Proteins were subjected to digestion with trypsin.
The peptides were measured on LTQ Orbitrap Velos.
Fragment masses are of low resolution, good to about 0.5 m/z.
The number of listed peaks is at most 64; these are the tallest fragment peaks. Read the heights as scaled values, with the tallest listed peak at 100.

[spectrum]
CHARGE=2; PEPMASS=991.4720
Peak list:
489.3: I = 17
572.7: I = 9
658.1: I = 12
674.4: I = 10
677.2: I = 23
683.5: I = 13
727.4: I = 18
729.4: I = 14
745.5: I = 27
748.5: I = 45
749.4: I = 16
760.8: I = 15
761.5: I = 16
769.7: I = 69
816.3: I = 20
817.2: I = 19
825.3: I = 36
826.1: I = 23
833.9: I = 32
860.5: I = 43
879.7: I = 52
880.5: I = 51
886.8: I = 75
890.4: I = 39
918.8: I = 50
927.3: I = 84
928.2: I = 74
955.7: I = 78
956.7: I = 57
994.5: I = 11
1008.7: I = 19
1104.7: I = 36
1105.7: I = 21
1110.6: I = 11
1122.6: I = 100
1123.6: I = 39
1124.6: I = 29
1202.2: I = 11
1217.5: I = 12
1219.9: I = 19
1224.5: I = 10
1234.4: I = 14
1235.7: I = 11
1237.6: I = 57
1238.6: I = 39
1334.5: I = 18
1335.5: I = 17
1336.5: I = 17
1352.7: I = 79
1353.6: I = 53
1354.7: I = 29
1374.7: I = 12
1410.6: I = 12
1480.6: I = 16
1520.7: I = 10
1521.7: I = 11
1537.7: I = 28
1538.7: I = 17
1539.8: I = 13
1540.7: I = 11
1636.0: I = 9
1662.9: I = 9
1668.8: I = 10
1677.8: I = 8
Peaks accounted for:
ion	m/z
y10	1122.6
y12	1352.7
y14^2	769.7
y11	1237.6
y12 iso1	1353.6
y8	879.7
b17^2	918.8
y7	748.5
b8	860.5
y10 iso1	1123.6
y16^2	890.4
y11 iso1	1238.6
y15^2	833.9
y14	1537.7
b7	745.5
y12^2	677.2
y9	1008.7
b7-H2O	727.4
y4	489.3
y14 iso1	1538.7
y13	1480.6
y7 iso1	749.4
b11	1234.4
b11-NH3	1217.5
b13-H2O	1374.7
y14-NH3 iso1	1521.7
y6-NH3	674.4
y14-NH3	1520.7
b16-NH3	1662.9
Peptide call: MALEGKDDNEMGTTSVRK [99%]
Mods: none
Elemental formula: C79H136N24O31S2
Monoisotopic mass: 1980.9245 Da
Precursor mass error: +2.5 ppm
Matched intensity: 52%
Backbone bonds with an ion: 12 of 17
Measured neutral mass: 1980.929 Da
Order taken from the database: M1-A2, G12-T14, S15-R17